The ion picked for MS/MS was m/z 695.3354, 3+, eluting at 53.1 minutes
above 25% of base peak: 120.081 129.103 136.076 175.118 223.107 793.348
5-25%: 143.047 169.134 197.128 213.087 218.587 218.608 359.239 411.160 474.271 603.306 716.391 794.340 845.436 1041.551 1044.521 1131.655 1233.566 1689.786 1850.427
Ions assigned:
m/z 175.118: y1
m/z 359.239: y3
m/z 474.271: y4
m/z 603.306: y5
m/z 716.391: y6
m/z 845.436: y7
m/z 1041.551: y9
m/z 223.107: a2
m/z 169.134: internal-PV-CO
m/z 197.128: internal-PV
m/z 213.087: internal-PD
m/z 411.160: internal-HSAD
m/z 136.076: immonium Y
Best hit: SYPDLGHSADPVEIEDLAR [0.90]
Mods: none
Formula: C90H138N24O33
Monoisotopic mass: 2082.9858 Da
Error: -0.7 ppm
Observed mass: 2082.984 Da
Stretches of unproven order: S1-D10, P11-V12, L17-A18

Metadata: Sample conditions: material: conidial surface peptides (trypsin shaving); medium: potato dextrose agar. The digestion used trypsin. Data acquired on Q Exactive HF.